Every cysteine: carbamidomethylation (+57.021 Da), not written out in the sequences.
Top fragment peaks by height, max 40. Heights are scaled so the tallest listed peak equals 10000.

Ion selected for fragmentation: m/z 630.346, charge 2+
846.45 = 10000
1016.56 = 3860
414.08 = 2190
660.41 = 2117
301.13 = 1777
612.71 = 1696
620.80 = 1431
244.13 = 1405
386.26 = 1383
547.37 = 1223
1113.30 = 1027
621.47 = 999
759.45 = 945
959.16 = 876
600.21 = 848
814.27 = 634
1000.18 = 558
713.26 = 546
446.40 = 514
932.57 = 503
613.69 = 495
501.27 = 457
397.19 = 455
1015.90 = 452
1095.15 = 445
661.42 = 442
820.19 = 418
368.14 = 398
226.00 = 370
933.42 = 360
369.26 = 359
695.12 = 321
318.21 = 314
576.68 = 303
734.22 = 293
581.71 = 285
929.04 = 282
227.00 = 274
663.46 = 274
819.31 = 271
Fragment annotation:
* 446.40 = y4
* 547.37 = y5
* 660.41 = y6
* 759.45 = y7
* 846.45 = y8
* 1016.56 = y10
* 244.13 = b2
* 301.13 = b3
* 414.08 = b4
* 501.27 = b5
* 600.21 = b6
* 713.26 = b7
* 814.27 = b8
* 1113.30 = b11
* 226.00 = b2-H2O
* 397.19 = b4-NH3
* 386.26 = a4
* 621.47 = p-H2O²⁺
* 661.42 = y6 isotope
Candidate: DQGISVLTDAIK, almost certain
Explained intensity: 75% | Backbone bonds with an ion: 8 of 11 | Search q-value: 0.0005 | Source protein: Os03g0296400 protein (Os03g0296400, A0A8J8YMS4) | Residues: 257-268 | Protein's organism: Oryza sativa

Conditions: Species: Oryza sativa. Experimental condition: material: undifferentiated cultured cells; extract: tryptic digest; fraction: SCX fraction 2. Peptides were generated by digestion with trypsin. Tandem mass spectra were obtained on LTQ Orbitrap. Expect fragment mass errors of up to 0.5 m/z.